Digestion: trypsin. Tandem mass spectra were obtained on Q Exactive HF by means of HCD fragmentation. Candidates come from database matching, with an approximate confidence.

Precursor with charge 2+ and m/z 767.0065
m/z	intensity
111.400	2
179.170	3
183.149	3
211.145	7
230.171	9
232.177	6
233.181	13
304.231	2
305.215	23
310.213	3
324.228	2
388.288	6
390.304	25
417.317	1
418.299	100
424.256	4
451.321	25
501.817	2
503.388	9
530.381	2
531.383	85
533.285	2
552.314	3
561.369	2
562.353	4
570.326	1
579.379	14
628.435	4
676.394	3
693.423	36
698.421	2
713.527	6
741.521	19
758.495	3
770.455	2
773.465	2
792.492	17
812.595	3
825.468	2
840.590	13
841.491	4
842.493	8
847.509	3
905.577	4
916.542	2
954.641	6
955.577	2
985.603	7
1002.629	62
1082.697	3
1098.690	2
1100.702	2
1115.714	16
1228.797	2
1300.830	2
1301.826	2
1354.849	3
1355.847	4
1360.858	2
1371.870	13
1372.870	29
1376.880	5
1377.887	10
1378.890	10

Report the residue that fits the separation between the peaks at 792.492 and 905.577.
Measured gap 113.085 versus residue mass 113.084: a match to leucine or isoleucine (L/I).

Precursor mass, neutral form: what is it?
1531.998 Da, calculated as (m/z − 1.00728) × 2.

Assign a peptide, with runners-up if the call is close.
1. (+304.21)-LLPLVNQK(+304.21) (99%)

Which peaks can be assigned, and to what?
internal-LP-28	183.149
internal-LP	211.145
tag ion	305.215
internal-PLV	310.213
internal-LPL	324.228
a(1)	390.304
b(1)	418.299
internal-PLVN	424.256
y(1)	451.321
y(6)^2	501.817
a(2)	503.388
b(2)	531.383
internal-PLVNQ	552.314
y(2)-18	561.369
y(2)-17	562.353
y(2)	579.379
b(3)	628.435
y(3)-17	676.394
y(3)	693.423
a(4)	713.527
b(4)	741.521
prec-17^2	758.495
y(4)	792.492
a(5)	812.595
b(5)	840.590
y(5)	905.577
b(6)	954.641
y(6)-17	985.603
y(6)	1002.629
b(7)	1082.697
y(7)-17	1098.690
y(7)	1115.714

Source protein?
Ester hydrolase C11orf54 (C11orf54, Q9H0W9), residues 68 to 75.

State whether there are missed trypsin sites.
There are none.

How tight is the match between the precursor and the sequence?
A theoretical m/z of 767.0046 puts the error at +2.4 ppm.

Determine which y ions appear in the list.
y1, y2, y3, y4, y5, y6 and y7.